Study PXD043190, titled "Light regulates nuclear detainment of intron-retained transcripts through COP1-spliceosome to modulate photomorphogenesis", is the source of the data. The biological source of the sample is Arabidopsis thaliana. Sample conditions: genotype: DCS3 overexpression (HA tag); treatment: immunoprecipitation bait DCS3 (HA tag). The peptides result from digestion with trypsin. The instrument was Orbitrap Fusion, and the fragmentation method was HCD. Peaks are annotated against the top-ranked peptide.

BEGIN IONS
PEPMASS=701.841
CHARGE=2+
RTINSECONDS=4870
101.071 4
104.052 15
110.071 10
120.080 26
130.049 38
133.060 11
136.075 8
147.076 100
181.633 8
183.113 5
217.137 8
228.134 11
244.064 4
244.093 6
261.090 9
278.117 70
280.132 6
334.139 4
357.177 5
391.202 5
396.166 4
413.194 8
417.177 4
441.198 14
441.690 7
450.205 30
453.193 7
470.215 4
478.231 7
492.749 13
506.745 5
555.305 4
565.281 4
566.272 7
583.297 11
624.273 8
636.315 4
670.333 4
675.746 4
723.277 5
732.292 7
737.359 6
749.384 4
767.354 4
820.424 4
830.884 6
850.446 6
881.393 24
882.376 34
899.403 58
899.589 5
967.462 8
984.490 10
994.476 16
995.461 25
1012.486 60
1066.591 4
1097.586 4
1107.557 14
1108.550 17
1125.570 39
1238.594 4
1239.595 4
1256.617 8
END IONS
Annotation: {"y1 +Q": 147.076, "y2 +M": 278.117, "y3 +L": 391.202, "b3 +QFH": 413.194, "b4 +G": 470.215, "b5 +L": 583.297, "b6 +S": 670.333, "b8 +ND": 899.403, "b8^2": 450.205, "b9 +I": 1012.486, "b9^2": 506.745, "b10 +L": 1125.570, "b11 +M": 1256.617, "y1-NH3": 130.049, "y2-NH3": 261.090, "b3-NH3": 396.166, "b4-NH3": 453.193, "b5-NH3": 566.272, "b7-NH3": 767.354, "b8-H2O": 881.393, "b8-NH3": 882.376, "b8-H2O^2": 441.198, "b8-NH3^2": 441.690, "b9-H2O": 994.476, "b9-NH3": 995.461, "b10-H2O": 1107.557, "b10-NH3": 1108.550, "b11-H2O": 1238.594, "b11-NH3": 1239.595, "a1": 101.071, "a5": 555.305, "a9": 984.490, "Imm-M": 104.052, "Imm-H": 110.071, "Imm-F": 120.080}
Leading candidate: QFHGLSNDILMQ
Probability: 99%
Modified residues: none
Monoisotopic mass: 1401.6711 Da
Matched intensity: 80%
Bonds covered: 8 of 11
Precursor neutral mass: 1401.667 Da
Order not shown by the fragments: Q1-H3, N7-D8